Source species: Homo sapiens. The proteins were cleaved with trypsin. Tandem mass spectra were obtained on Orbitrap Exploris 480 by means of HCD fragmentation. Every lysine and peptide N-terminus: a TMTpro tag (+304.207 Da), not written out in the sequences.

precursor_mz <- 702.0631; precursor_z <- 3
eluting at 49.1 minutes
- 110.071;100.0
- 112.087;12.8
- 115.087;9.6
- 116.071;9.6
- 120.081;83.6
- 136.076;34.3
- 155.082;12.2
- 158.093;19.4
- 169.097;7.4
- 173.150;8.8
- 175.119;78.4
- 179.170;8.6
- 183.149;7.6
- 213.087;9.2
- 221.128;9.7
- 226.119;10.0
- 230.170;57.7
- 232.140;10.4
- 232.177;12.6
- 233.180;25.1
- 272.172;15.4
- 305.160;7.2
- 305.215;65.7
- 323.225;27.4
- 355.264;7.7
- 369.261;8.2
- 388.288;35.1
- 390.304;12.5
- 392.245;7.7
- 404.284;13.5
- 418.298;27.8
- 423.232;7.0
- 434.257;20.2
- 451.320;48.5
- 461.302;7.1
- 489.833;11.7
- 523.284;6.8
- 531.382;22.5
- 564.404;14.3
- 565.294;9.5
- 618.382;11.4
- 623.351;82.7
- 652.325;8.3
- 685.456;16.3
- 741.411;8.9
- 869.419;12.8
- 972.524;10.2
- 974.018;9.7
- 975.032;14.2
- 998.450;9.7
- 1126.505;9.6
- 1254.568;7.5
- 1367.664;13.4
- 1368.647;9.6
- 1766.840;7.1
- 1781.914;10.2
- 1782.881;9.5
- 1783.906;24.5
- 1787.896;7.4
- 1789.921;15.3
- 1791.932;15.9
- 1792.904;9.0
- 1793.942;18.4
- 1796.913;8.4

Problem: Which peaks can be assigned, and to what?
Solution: 112.09 (imm R-NH3), 120.08 (imm F), 158.09 (y1-NH3), 175.12 (y1), 305.16 (y2-NH3), 305.22 (whole tag), 369.26 (b1 2+), 423.23 (y3), 489.83 (b3 2+), 618.38 (b5 2+), 623.35 (y5), 741.41 (b7 2+), 869.42 (y7), 998.45 (y8), 1126.51 (y9), 1254.57 (y10), 1367.66 (y11)

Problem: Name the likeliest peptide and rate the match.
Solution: KLQQEMDSLTFR (prob. 0.99)

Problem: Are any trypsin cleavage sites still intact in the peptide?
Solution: Cleavage was missed after K1, for a total of 1.

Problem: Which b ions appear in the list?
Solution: b1, b3, b5 and b7.